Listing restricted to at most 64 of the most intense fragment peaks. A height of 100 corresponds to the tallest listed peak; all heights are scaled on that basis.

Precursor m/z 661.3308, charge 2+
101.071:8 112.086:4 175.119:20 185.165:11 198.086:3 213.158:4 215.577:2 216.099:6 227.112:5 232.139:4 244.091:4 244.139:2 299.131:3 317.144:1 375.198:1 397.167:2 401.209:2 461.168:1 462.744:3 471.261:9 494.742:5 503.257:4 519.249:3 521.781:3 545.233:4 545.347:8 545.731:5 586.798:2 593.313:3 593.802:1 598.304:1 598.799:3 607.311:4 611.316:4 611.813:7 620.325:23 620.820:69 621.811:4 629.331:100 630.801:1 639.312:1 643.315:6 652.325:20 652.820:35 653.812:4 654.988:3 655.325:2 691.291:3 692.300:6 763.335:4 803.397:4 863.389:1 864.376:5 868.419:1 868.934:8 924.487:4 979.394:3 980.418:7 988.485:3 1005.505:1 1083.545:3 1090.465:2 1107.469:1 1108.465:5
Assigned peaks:
- y1 +R, 175.119
- y4 +LTR, 545.347
- y8, 1005.505
- y8(2+), 503.257
- b2 +QS, 216.099
- b3 +T, 317.144
- y8-17, 988.485
- y8-64(2+), 471.261
- y8-17(2+), 494.742
- b2-18, 198.086
- b3-18, 299.131
- b4-17, 397.167
- a1, 101.071
- parent-64(2+), 629.331
- parent-18(2+), 652.325
- parent-17(2+), 652.820
- internal PTM[+15.9949]D, 461.168
- R-17 immonium, 112.086
Candidate sequences:
  QSTPTM[+15.9949]DLTRR, 90%
Modifications: oxidation on M6
Chemical formula: C52H92N18O20S
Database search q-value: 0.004
Measured neutral mass: 1320.647 Da

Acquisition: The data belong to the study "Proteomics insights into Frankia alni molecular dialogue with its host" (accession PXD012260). The sample is from Frankia alni ACN14a. The peptides come from proteins digested with trypsin. The peptides were measured on Q Exactive.